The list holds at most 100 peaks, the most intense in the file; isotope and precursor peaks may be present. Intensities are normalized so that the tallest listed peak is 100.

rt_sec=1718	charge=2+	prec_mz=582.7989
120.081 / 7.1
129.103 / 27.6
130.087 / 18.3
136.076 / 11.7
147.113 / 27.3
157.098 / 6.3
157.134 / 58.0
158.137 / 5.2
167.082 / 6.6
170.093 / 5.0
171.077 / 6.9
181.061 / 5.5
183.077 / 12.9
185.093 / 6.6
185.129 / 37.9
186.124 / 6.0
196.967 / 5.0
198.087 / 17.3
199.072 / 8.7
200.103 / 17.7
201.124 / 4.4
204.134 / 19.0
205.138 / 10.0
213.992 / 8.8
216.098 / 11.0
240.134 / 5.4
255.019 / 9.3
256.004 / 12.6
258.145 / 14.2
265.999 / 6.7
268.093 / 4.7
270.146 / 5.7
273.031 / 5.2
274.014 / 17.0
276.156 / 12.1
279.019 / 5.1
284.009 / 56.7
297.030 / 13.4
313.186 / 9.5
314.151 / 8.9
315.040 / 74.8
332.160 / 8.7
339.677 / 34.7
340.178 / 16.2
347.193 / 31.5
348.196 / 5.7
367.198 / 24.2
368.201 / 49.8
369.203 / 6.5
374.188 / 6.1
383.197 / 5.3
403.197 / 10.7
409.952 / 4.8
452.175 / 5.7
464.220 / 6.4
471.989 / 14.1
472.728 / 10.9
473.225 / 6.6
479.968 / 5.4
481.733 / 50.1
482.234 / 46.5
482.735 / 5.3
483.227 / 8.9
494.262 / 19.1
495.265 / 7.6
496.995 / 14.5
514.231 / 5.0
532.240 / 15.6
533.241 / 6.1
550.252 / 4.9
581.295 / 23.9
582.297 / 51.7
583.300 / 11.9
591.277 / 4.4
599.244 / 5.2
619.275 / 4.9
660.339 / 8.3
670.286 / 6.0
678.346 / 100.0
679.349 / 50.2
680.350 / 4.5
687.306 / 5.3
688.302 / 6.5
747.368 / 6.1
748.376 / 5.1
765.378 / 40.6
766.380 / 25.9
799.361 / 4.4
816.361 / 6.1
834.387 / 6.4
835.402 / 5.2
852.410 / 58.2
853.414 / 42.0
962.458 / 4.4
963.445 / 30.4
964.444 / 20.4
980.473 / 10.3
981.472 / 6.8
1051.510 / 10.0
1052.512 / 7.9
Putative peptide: LAQSSPSFAEK
Match confidence: 0.99
Formula: C51H81N13O18 | Theoretical neutral mass: 1163.5823 Da | Mass error: +0.9 ppm | Explained intensity: 61% | Bond coverage: 9 of 10 | From protein: Integrator complex subunit 4 (INTS4, Q96HW7) | Residues: 401-411 | Order not fixed by the main ion series: P6-S7
Peak identities: {"147.113": "y1", "276.156": "y2", "347.193": "y3", "494.262": "y4", "678.346": "y6", "339.677": "y6 2+", "765.378": "y7", "383.197": "y7 2+", "852.410": "y8", "980.473": "y9", "1051.510": "y10", "185.129": "b2", "313.186": "b3", "129.103": "y1-H2O", "130.087": "y1-NH3", "258.145": "y2-H2O", "660.339": "y6-H2O", "747.368": "y7-H2O", "374.188": "y7-H2O 2+", "962.458": "y9-H2O", "963.445": "y9-NH3", "481.733": "y9-H2O 2+", "157.134": "a2", "157.098": "int(SP-CO)", "167.082": "int(SP-H2O)", "185.093": "int(SP)", "198.087": "int(QS-H2O)", "200.103": "int(AQ)", "216.098": "int(QS)", "314.151": "int(PSF-H2O)", "332.160": "int(PSF)", "403.197": "int(PSFA)", "532.240": "int(PSFAE)", "120.081": "imm(F)", "158.137": "a2 M+1", "340.178": "y6 2+ M+1", "348.196": "y3 M+1", "482.234": "y9-H2O 2+ M+1", "482.735": "y9-H2O 2+ M+2", "495.265": "y4 M+1", "533.241": "int(PSFAE) M+1", "679.349": "y6 M+1", "680.350": "y6 M+2", "748.376": "y7-H2O M+1", "766.380": "y7 M+1", "853.414": "y8 M+1", "964.444": "y9-NH3 M+1", "981.472": "y9 M+1", "1052.512": "y10 M+1"}

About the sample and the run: organism=Homo sapiens. Acquired with HCD fragmentation.